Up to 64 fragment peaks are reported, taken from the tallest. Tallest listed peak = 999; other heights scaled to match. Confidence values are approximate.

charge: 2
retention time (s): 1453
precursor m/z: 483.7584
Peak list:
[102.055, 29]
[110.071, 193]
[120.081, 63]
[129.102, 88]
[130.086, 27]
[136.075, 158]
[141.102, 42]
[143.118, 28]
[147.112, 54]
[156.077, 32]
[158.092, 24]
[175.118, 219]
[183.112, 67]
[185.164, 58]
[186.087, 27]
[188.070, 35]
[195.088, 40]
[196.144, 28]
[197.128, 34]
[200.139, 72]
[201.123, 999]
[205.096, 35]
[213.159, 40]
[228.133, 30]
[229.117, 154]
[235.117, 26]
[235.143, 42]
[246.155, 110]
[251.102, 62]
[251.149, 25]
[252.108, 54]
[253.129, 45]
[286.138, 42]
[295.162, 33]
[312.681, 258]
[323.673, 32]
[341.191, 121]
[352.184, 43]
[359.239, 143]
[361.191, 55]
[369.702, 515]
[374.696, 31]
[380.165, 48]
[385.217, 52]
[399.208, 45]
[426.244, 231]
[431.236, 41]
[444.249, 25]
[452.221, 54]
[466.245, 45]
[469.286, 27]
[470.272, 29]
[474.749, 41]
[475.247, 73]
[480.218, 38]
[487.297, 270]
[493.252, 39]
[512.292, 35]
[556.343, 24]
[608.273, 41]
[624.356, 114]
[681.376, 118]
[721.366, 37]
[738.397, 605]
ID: DLGGHQIAR (99%)
Modified residues: none
Monoisotopic mass: 965.5043 Da
Matched intensity: 74%
Backbone bonds with an ion: 8 of 8
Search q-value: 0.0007
Measured neutral mass: 965.502 Da
Termini: one end was not made by the enzyme
Order not fixed by the main ion series: none
Matched peaks:
* 110.071 = H immonium
* 158.092 = y1-NH3
* 175.118 = y1
* 195.088 = int GH
* 201.123 = a2
* 228.133 = int LGG
* 229.117 = b2
* 246.155 = y2
* 252.108 = int GGH
* 286.138 = b3
* 312.681 = y5^2+
* 341.191 = y6^2+
* 359.239 = y3
* 369.702 = y7^2+
* 380.165 = int GGHQ
* 426.244 = y8^2+
* 452.221 = a5
* 469.286 = y4-H2O
* 470.272 = y4-NH3
* 474.749 = precursor-H2O^2+
* 475.247 = precursor-NH3^2+
* 480.218 = b5
* 487.297 = y4
* 608.273 = b6
* 624.356 = y5
* 681.376 = y6
* 721.366 = b7
* 738.397 = y7

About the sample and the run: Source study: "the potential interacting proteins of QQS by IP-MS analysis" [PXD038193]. Species of origin: Arabidopsis thaliana. Experimental condition: material: anthers; time: flower stage 12-15; genotype: QQS overexpression (35S:QQS-Flag); extract: anti-FLAG immunoprecipitation. Proteins were cut into peptides with trypsin. Instrument used: LTQ. Fragmentation used: HCD.